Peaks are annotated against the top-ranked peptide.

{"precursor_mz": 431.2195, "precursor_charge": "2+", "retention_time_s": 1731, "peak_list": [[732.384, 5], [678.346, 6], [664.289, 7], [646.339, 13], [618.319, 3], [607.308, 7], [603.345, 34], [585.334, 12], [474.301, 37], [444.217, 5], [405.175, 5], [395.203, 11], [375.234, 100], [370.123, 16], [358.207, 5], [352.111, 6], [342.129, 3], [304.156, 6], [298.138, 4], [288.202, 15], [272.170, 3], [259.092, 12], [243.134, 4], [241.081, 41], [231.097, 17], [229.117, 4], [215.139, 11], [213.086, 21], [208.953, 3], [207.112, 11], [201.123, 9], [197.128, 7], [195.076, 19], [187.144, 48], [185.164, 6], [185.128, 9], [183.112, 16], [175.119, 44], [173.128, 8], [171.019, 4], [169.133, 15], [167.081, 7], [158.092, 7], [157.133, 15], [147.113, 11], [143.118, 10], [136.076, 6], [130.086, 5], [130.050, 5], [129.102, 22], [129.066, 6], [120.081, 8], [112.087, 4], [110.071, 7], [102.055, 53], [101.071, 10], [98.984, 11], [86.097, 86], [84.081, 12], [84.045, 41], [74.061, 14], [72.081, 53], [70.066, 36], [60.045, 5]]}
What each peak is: y1 at 175.119, y2 at 288.202, y3 at 375.234, y4 at 474.301, y5 at 603.345, y6 at 732.384, b2 at 259.092, y1-NH3 at 158.092, y3-NH3 at 358.207, y5-H2O at 585.334, b2-H2O at 241.081, b3-H2O at 370.123, a1 at 102.055, a2 at 231.097, int SL-CO at 173.128, int SL-H2O at 183.112, int SL at 201.123, int EV at 229.117, S immonium at 60.045, V immonium at 72.081, E-H2O immonium at 84.045, L/I immonium at 86.097, R-NH3 immonium at 112.087
First choice: EEEVSLR
Probability correct: 0.99
Runners-up: n/a
Bond coverage: 6 of 6 | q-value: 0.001 | Neutral mass: 860.424 Da | Termini: one end was not made by the enzyme | Stretches of unproven order: none

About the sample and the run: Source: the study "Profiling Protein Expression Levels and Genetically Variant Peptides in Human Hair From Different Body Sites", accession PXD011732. In terms of species, the sample is from Homo sapiens. enzyme=trypsin. Tandem mass spectra were obtained on Q Exactive by means of HCD fragmentation.